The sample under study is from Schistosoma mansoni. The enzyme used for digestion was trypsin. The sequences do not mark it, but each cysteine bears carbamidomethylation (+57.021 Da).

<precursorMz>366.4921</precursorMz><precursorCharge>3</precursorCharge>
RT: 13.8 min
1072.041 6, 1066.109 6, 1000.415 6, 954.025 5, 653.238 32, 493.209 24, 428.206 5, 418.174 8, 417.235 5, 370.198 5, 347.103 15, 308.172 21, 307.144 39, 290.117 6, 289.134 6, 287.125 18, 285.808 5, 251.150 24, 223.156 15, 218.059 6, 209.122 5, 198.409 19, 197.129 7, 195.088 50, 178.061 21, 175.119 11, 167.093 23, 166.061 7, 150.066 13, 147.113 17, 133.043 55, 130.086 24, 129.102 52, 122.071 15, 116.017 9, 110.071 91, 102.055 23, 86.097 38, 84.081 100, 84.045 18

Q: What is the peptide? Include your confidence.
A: GHLHCGECK
Match confidence: confident, 99%

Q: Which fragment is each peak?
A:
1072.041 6 n/a, 1066.109 6 n/a, 1000.415 6 n/a, 954.025 5 n/a, 653.238 32 y5, 493.209 24 y4, 428.206 5 n/a, 418.174 8 y3-18, 417.235 5 n/a, 370.198 5 n/a, 347.103 15 CGE internal, 308.172 21 b3, 307.144 39 y2, 290.117 6 y2-17, 289.134 6 y2-18, 287.125 18 n/a, 285.808 5 n/a, 251.150 24 HL internal, 223.156 15 HL-28 internal, 218.059 6 CG internal, 209.122 5 n/a, 198.409 19 n/a, 197.129 7 n/a, 195.088 50 b2, 178.061 21 n/a, 175.119 11 n/a, 167.093 23 a2, 166.061 7 n/a, 150.066 13 n/a, 147.113 17 y1, 133.043 55 imm C(cam), 130.086 24 y1-17, 129.102 52 y1-18, 122.071 15 n/a, 116.017 9 n/a, 110.071 91 imm H, 102.055 23 imm E, 86.097 38 imm L/I, 84.081 100 imm K-17, 84.045 18 imm E-18

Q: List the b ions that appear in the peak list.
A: b2 and b3.

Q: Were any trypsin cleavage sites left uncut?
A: It has none.

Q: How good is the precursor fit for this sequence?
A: The theoretical m/z is 366.4920, which gives an error of +0.2 ppm.